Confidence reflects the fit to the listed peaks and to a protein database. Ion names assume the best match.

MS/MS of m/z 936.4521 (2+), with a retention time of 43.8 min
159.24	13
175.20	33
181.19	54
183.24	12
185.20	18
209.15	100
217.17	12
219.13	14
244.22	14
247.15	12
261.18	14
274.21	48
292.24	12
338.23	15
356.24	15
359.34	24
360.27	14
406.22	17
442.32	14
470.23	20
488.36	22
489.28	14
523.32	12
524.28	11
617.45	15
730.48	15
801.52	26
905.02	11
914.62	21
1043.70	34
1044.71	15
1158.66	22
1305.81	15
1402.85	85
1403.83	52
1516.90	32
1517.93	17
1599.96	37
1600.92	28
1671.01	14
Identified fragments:
209.15 b2
1402.85 y12
181.19 a2
1403.83 y12 isotope
1043.70 y9
175.20 y1
1516.90 y13
801.52 y7
359.34 y3
1158.66 y10
488.36 y4
914.62 y8
470.23 b4
1517.93 y13 isotope
1044.71 y9 isotope
617.45 y5
356.24 b3
730.48 y6
338.23 b3-H2O
1305.81 y11
442.32 a4
Candidate peptides:
#1 HAM(ox)NPFDEIAIEEAIR (almost certain)
Explained intensity: 66%
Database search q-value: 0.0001
Species: Apis mellifera
Measured neutral mass: 1870.890 Da
Order taken from the database: H1-A2, A14-I15

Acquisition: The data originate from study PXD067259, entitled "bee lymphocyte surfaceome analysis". This one is from Apis mellifera. Proteins were digested with trypsin. Fragmentation was carried out by HCD, with Orbitrap Exploris 240 as the instrument. Fragment m/z values are accurate only to about 0.5.